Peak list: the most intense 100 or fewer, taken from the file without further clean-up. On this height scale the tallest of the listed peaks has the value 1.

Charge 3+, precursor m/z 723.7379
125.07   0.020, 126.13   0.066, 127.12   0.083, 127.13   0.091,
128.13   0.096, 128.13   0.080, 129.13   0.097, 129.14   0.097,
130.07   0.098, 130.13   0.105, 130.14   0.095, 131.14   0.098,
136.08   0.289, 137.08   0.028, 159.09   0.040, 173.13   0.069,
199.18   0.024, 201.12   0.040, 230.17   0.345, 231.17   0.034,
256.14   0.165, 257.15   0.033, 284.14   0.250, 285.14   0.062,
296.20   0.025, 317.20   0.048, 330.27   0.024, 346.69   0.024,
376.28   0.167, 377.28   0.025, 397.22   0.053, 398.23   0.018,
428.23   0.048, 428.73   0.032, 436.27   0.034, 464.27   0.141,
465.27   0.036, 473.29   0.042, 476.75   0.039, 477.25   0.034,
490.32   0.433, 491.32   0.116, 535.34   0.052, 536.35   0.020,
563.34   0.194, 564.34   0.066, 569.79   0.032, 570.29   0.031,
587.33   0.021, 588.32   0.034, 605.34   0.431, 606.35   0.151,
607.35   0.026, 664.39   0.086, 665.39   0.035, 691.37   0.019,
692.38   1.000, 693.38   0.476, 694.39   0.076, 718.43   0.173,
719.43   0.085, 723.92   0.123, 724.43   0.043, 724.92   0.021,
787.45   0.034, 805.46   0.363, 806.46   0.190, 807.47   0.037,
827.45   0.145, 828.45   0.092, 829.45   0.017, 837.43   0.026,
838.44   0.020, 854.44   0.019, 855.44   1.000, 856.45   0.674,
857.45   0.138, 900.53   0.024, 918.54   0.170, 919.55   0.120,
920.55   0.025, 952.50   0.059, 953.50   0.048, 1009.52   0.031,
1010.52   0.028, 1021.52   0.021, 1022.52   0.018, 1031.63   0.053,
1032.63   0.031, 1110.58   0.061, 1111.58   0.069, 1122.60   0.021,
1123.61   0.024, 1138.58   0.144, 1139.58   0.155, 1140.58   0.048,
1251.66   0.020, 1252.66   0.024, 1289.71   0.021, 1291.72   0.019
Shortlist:
- [TMT6plex]-SFVEYPWLLSLDNK[TMT6plex], probability 99%
PTMs: a TMT 6/10/11-plex tag on the N-terminus and a TMT 6/10/11-plex tag on K14 | Calculated mass: 2168.1923 Da | Precursor mass error: -0.2 ppm | Share of listed intensity explained: 92% | Bonds covered: 13 of 13 | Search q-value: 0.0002 | Protein: Transcription termination factor, mitochondrial (mTTF, Q9V3F3) | Residues: 124-137 | Species: Drosophila melanogaster | Precursor neutral mass: 2168.192 Da | Residues whose order the peaks leave open: none
Identified fragments: 126.13 -> tag reporter | 127.12 -> tag reporter | 127.13 -> tag reporter | 128.13 -> tag reporter | 128.13 -> tag reporter | 129.13 -> tag reporter | 129.14 -> tag reporter | 130.13 -> tag reporter | 130.14 -> tag reporter | 131.14 -> tag reporter | 136.08 -> imm Y | 137.08 -> imm Y 13C | 159.09 -> imm W | 173.13 -> internal LS-CO | 201.12 -> internal LS | 230.17 -> cleaved tag | 231.17 -> cleaved tag 13C | 256.14 -> internal PW-CO | 257.15 -> internal PW-CO 13C | 284.14 -> internal PW | 285.14 -> internal PW 13C | 317.20 -> b1 | 376.28 -> y1 | 377.28 -> y1 13C | 397.22 -> internal PWL | 398.23 -> internal PWL 13C | 436.27 -> a2 | 464.27 -> b2 | 465.27 -> b2 13C | 473.29 -> y2-NH3 | 490.32 -> y2 | 491.32 -> y2 13C | 535.34 -> a3 | 536.35 -> a3 13C | 563.34 -> b3 | 564.34 -> b3 13C | 587.33 -> y3-H2O | 588.32 -> y3-NH3 | 605.34 -> y3 | 606.35 -> y3 13C | 607.35 -> y3 13C2 | 664.39 -> a4 | 665.39 -> a4 13C | 692.38 -> b4 | 693.38 -> b4 13C | 694.39 -> b4 13C2 | 718.43 -> y4 | 719.43 -> y4 13C | 787.45 -> y5-H2O | 805.46 -> y5 | 806.46 -> y5 13C | 807.47 -> y5 13C2 | 827.45 -> a5 | 828.45 -> a5 13C | 829.45 -> a5 13C2 | 837.43 -> b5-H2O | 838.44 -> b5-H2O 13C | 855.44 -> b5 | 856.45 -> b5 13C | 857.45 -> b5 13C2 | 900.53 -> y6-H2O | 918.54 -> y6 | 919.55 -> y6 13C | 920.55 -> y6 13C2 | 952.50 -> b6 | 953.50 -> b6 13C | 1031.63 -> y7 | 1032.63 -> y7 13C | 1110.58 -> a7 | 1111.58 -> a7 13C | 1138.58 -> b7 | 1139.58 -> b7 13C | 1140.58 -> b7 13C2 | 1251.66 -> b8 | 1252.66 -> b8 13C

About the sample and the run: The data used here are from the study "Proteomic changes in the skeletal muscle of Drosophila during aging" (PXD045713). Biological source: Drosophila melanogaster. Conditions of this sample: run type: fraction series; strain: w1118; material: thorax (skeletal muscle), male; mixed conditions: age 1 week and 8 weeks; fraction: 8. Protease: trypsin. MS/MS on Orbitrap Fusion, fragmentation by HCD.